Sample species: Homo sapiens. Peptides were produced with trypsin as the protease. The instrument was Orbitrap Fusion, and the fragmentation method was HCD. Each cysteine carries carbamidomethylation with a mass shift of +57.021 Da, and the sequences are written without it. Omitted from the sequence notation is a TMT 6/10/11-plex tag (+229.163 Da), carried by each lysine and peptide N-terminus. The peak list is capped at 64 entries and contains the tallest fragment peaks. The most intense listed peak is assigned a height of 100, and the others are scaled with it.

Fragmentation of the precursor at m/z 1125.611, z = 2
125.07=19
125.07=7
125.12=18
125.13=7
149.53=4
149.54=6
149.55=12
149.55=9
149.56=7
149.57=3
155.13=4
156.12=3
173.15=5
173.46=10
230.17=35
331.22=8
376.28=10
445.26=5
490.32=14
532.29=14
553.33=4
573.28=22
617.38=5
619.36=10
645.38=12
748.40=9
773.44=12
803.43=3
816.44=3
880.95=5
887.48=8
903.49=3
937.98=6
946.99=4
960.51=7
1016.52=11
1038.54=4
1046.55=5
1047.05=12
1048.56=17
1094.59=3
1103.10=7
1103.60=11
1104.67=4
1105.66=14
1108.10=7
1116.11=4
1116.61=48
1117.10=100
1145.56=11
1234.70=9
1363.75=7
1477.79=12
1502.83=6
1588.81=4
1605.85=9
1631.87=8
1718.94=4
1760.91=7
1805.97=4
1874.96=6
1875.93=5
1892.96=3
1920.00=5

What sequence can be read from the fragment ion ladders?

The precursor appears at m/z 1125.611 with charge 2+; its neutral mass is 2249.207 Da.

Reading the y ions from the C-terminus, with water plus a proton (19.018) as the start:
y1 376.28: +357.26 = K(+229.16)
y2 490.32: +114.04 = N
y3 619.36: +129.04 = E
y4 748.40: +129.04 = E
y5 1105.66: +357.26 = K(+229.16)
y6 1234.70: +129.04 = E
y7 1363.75: +129.05 = E
y8 1477.79: +114.04 = N
y9 1605.85: +128.06 = Q
y10 1718.94: +113.09 = L/I
y11 1805.97: +87.03 = S
y12 1920.00: +114.03 = N
The last y ion falls 330.21 short of MH+, which corresponds to T with the terminal +229.16

Starting from a proton (1.007), the b series reads from the N-terminus:
b1 331.22: +330.21 = T with the terminal +229.16
b2 445.26: +114.04 = N
b3 532.29: +87.03 = S
b4 645.38: +113.09 = L/I
b5 773.44: +128.06 = Q
b6 887.48: +114.04 = N
b7 1016.52: +129.04 = E
b8 1145.56: +129.04 = E
b9 1502.83: +357.27 = K(+229.16)
b10 1631.87: +129.04 = E
b11 1760.91: +129.04 = E
b12 1874.96: +114.05 = N
Going from the last b ion to the whole peptide (MH+ minus water): 357.24 = K(+229.16)

Calculated mass 2249.211 Da; matched peptide TNSLQNEEKEENK. These steps cannot tell L from I.

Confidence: 99%
Annotated peaks: 376.28 -> y1 | 490.32 -> y2 | 619.36 -> y3 | 748.40 -> y4 | 1105.66 -> y5 | 1234.70 -> y6 | 1363.75 -> y7 | 1477.79 -> y8 | 1605.85 -> y9 | 803.43 -> y9 2+ | 1718.94 -> y10 | 1805.97 -> y11 | 903.49 -> y11 2+ | 1920.00 -> y12 | 960.51 -> y12 2+ | 331.22 -> b1 | 445.26 -> b2 | 532.29 -> b3 | 645.38 -> b4 | 773.44 -> b5 | 887.48 -> b6 | 1016.52 -> b7 | 1145.56 -> b8 | 1502.83 -> b9 | 1631.87 -> b10 | 816.44 -> b10 2+ | 1760.91 -> b11 | 880.95 -> b11 2+ | 1874.96 -> b12 | 937.98 -> b12 2+ | 1588.81 -> y9-NH3 | 617.38 -> a4 | 1116.61 -> parent-H2O 2+ | 1117.10 -> parent-NH3 2+ | 230.17 -> whole tag